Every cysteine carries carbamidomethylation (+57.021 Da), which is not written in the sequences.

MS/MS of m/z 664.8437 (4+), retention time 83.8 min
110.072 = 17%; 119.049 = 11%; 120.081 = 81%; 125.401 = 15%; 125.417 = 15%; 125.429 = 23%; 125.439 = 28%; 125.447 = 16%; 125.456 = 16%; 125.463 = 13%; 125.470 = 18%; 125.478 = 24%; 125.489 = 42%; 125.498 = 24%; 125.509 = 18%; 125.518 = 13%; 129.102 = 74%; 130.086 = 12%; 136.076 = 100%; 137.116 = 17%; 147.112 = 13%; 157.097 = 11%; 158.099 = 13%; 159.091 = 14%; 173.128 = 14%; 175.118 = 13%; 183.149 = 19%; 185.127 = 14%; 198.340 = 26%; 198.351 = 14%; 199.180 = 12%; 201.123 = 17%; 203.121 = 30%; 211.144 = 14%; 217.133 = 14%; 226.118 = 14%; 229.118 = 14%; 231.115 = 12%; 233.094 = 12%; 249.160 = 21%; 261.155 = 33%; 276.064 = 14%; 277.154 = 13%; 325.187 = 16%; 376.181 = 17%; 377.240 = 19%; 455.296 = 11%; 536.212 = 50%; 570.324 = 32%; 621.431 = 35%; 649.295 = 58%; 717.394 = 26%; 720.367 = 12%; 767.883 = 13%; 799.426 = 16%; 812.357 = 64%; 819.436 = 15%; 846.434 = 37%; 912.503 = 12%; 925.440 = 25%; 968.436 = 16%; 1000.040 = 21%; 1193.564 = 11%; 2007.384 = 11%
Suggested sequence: KVNIDFEPFKPINTSLYLCDNK as its M+1 isotope
Confidence: probable, 90%
Modifications: only the fixed ones
Formula: C121H187N29O36S
Calculated mass: 2654.3414 Da
Explained intensity: 50%
Bonds covered: 11 of 21
Organism: Homo sapiens
Observed mass: 2655.346 Da (M+1 peak)
Order not fixed by the main ion series: K1-I4, P8-S15
Peaks accounted for:
120.081 → immonium F
129.102 → y(1)-18
130.086 → y(1)-17
136.076 → immonium Y
147.112 → y(1)
173.128 → int(SL-28)
201.123 → int(SL)
211.144 → b(2)-17
229.118 → int(ID)
261.155 → y(2)
276.064 → int(CD)
277.154 → b(5)-17^2+
325.187 → b(3)-17
376.181 → y(3)
455.296 → b(4)
536.212 → y(4)
570.324 → b(5)
649.295 → y(5)
717.394 → b(6)
812.357 → y(6)
846.434 → b(7)
925.440 → y(7)

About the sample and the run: The analysed material came from Homo sapiens. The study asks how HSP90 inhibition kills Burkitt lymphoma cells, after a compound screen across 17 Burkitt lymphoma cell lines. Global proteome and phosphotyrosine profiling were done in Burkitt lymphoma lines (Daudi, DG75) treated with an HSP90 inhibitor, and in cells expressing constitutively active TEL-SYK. Sample conditions: material: Burkitt lymphoma cells; extract: whole proteome; method: Q Exactive LC-MS/MS. Proteins were subjected to digestion with trypsin. Fragment ions were generated by HCD.